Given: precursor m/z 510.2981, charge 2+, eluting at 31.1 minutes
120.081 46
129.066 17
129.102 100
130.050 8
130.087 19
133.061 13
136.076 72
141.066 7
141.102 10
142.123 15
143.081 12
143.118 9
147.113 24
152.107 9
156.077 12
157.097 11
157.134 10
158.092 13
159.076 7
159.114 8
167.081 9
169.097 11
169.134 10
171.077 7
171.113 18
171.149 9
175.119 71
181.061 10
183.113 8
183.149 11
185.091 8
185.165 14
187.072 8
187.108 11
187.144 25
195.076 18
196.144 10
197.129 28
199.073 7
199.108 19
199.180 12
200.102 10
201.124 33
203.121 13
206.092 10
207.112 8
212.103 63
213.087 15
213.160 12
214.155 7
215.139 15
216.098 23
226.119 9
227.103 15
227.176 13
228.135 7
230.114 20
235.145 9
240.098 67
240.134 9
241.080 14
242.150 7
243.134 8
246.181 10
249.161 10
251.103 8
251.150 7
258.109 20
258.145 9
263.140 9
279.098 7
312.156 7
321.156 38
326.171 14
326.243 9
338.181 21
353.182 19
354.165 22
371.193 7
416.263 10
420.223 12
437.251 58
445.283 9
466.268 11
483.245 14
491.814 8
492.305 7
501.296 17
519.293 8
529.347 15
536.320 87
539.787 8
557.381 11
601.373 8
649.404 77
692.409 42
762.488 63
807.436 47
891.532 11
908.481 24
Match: QEILVVYR, probability 99%
Modified residues: none; Molecular formula: C47H78N12O13; Precursor error: +0.5 ppm; Bond coverage: 7 of 7; Order not fixed by the main ion series: none
Fragment matches:
136.076 → imm(Y)
158.092 → y1-NH3+
175.119 → y1+
230.114 → a2+
240.098 → b2-H2O+
241.080 → b2-NH3+
258.109 → b2+
321.156 → y2-NH3+
326.243 → ILV internal
338.181 → y2+
353.182 → b3-H2O+
354.165 → b3-NH3+
371.193 → b3+
420.223 → y3-NH3+
437.251 → y3+
466.268 → b4-H2O+
501.296 → precursor-H2O++
519.293 → y4-NH3+
536.320 → y4+
649.404 → y5+
762.488 → y6+
891.532 → y7+

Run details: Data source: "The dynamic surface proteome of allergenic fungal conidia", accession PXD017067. Sample conditions: organism: Alternaria alternata; material: resting conidia. Proteolysis was carried out with trypsin. The mass spectrometer was Q Exactive.